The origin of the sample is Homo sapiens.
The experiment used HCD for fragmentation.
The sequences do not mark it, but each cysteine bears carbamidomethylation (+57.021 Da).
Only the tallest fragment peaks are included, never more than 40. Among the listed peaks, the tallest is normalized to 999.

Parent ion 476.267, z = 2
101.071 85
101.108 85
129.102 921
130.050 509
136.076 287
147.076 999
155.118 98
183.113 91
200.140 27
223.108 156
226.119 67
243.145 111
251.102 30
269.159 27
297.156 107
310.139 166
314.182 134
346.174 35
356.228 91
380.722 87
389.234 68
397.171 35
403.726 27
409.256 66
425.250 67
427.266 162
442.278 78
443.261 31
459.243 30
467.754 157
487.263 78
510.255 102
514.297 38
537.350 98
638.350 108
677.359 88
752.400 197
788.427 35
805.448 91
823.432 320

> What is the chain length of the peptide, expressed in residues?
Number of residues: 8.

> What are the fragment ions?
y_1 147.076 | y_2 310.139 | y_3 397.171 | y_4 510.255 | y_5 638.350 | y_6 752.400 | y_7 823.432 | b_2 200.140 | b_3 314.182 | b_4 442.278 | b_7 805.448 | y_1-17 130.050 | b_2-17 183.113 | b_3-17 297.156 | b_4-17 425.250 | b_5-18 537.350 | b_7-17 788.427 | a_1 101.108 | prec-17^2+ 467.754 | int SY-28 223.108 | int NK 243.145 | int SY 251.102 | int NKI 356.228 | int ANKI 427.266 | int NKIS 443.261 | imm. Q 101.071 | imm. Y 136.076

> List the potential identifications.
KANKISYQ (very strong)